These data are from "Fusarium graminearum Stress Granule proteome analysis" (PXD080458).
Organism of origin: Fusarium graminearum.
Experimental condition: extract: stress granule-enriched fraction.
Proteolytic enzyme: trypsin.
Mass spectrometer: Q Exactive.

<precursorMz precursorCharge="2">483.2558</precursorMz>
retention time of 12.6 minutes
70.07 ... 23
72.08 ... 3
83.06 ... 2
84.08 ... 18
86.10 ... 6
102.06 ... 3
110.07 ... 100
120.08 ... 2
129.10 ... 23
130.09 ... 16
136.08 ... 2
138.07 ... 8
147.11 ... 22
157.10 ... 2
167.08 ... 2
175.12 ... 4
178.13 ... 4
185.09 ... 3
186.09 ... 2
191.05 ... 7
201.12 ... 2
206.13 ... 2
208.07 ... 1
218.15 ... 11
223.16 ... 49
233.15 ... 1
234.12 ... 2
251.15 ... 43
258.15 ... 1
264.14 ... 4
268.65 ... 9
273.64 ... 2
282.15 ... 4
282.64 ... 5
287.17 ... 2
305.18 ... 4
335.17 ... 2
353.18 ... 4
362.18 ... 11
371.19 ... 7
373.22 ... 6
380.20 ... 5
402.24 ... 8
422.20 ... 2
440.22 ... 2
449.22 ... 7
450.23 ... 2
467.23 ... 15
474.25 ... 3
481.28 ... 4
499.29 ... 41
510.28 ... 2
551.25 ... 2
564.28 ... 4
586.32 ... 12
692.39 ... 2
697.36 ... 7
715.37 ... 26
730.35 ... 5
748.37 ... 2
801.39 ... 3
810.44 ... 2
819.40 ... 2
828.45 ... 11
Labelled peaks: 147.11 (y1) | 218.15 (y2) | 305.18 (y3) | 402.24 (y4) | 499.29 (y5) | 586.32 (y6) | 715.37 (y7) | 828.45 (y8) | 251.15 (b2) | 380.20 (b3) | 467.23 (b4) | 564.28 (b5) | 282.64 (b5(2+)) | 748.37 (b7) | 819.40 (b8) | 129.10 (y1-H2O) | 130.09 (y1-NH3) | 201.12 (y2-NH3) | 287.17 (y3-H2O) | 481.28 (y5-H2O) | 697.36 (y7-H2O) | 810.44 (y8-H2O) | 362.18 (b3-H2O) | 449.22 (b4-H2O) | 273.64 (b5-H2O(2+)) | 730.35 (b7-H2O) | 801.39 (b8-H2O) | 223.16 (a2) | 474.25 (p-H2O(2+)) | 157.10 (internal-SP-CO) | 167.08 (internal-SP-H2O) | 185.09 (internal-SP) | 264.14 (internal-SPP-H2O) | 282.15 (internal-SPP) | 353.18 (internal-PPSA) | 70.07 (imm P) | 84.08 (imm K-NH3) | 86.10 (imm L/I) | 102.06 (imm E) | 110.07 (imm H)
Best match: HLESPPSAK
Reliability: 99%
PTMs: none | Chemical formula: C42H68N12O14 | Error: -0.8 ppm | Share of listed intensity explained: 87% | Cleavages seen: 8 of 8 | Organism: Gibberella zeae | Observed mass: 964.497 Da | Order not fixed by the main ion series: none